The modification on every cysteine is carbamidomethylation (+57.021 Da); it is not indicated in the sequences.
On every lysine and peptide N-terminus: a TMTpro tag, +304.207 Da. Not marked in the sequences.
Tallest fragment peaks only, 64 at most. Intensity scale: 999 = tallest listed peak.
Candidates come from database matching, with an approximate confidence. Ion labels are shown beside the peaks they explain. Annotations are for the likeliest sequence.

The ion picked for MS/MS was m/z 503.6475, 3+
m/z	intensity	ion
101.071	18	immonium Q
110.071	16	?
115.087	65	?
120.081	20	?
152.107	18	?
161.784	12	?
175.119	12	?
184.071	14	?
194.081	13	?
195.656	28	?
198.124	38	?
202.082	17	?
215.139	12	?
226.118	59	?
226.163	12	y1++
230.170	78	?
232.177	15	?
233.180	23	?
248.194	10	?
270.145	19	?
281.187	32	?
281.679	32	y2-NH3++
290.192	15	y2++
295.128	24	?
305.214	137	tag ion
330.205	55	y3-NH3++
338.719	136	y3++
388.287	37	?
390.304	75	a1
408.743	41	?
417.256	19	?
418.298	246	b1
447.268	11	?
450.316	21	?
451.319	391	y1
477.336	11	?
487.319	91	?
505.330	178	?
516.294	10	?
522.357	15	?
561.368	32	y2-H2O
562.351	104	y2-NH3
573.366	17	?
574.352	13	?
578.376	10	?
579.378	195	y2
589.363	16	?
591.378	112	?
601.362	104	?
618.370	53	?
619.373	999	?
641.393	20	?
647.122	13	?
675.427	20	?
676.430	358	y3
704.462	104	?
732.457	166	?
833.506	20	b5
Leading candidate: LNTSIPQK [low, 40%]; alternatively LNTSLPQK [low, 40%]; alternatively LNSTIPQK [very low, 5%]; alternatively something else [very low, 15%]

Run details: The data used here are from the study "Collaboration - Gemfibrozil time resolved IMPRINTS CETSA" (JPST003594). The sample was sourced from Homo sapiens. Conditions of this sample: strain: PC3; fraction: 17. Peptides were generated by digestion with trypsin. Instrument and fragmentation method: Q Exactive, HCD.